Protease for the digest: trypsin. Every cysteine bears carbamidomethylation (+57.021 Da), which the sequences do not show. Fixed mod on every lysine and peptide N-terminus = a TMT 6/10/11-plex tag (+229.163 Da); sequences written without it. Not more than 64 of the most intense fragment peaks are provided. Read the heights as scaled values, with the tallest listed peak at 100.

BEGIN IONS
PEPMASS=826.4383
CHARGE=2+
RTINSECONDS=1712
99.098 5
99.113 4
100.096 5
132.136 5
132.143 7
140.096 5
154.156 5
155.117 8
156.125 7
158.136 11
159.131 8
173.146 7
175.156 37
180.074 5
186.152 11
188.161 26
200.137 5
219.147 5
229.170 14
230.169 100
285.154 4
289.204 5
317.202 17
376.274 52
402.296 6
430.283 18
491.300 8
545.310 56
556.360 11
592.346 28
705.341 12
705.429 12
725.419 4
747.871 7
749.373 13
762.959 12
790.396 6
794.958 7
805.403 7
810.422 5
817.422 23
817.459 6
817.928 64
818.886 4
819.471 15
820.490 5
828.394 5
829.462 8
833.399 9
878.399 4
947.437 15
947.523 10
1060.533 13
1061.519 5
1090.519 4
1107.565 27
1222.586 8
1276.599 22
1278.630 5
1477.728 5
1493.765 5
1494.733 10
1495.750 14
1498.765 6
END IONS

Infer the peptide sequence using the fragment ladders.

A precursor at m/z 826.4383 with charge 2+ means a neutral mass of 1650.862 Da.

The y series goes from the C-terminus, and its starting value is water plus a proton (19.018):
y1 376.274: +357.256 = K(+229.16)
y2 491.300: +115.026 = D
y3 592.346: +101.046 = T
y4 705.429: +113.083 = L/I
y5 819.471: +114.042 = N
y6 947.523: +128.052 = Q
y7 1107.565: +160.042 = C(+57.02)
y8 1222.586: +115.021 = D
The whole peptide (MH+) lies 429.28 above the last y ion, matching a gap, perhaps L/I + S, or T + V, after taking off the terminal +229.16

b series read N-terminus first; origin at a proton (1.007):
b1 317.202: +316.195 = S with the terminal +229.16
b2 430.283: +113.081 = L/I
b3 545.310: +115.027 = D
b4 705.341: +160.031 = C(+57.02)
b5 833.399: +128.058 = Q
b6 947.437: +114.038 = N
b7 1060.533: +113.096 = L/I
b9 1276.599: +216.066 = a gap, perhaps D + T, or E + S
Gap from the last b ion to MH+ - H2O: 357.26 = K(+229.16)

Peptide: SIDCQNLTDK | calculated mass: 1650.865 Da. These steps cannot tell L from I.

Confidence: very strong
Peak assignments: cleaved tag = 230.169, parent-NH3 2+ = 817.928, b3 = 545.310, y1 = 376.274, y3 = 592.346, y7 = 1107.565, parent-H2O 2+ = 817.422, b9 = 1276.599, b2 = 430.283, b1 = 317.202, b6 = 947.437, y5 = 819.471, b7 = 1060.533, b4 = 705.341, y4 = 705.429, y6 = 947.523, b5 = 833.399, y2 = 491.300, y8 = 1222.586, a5 = 805.403, a1 = 289.204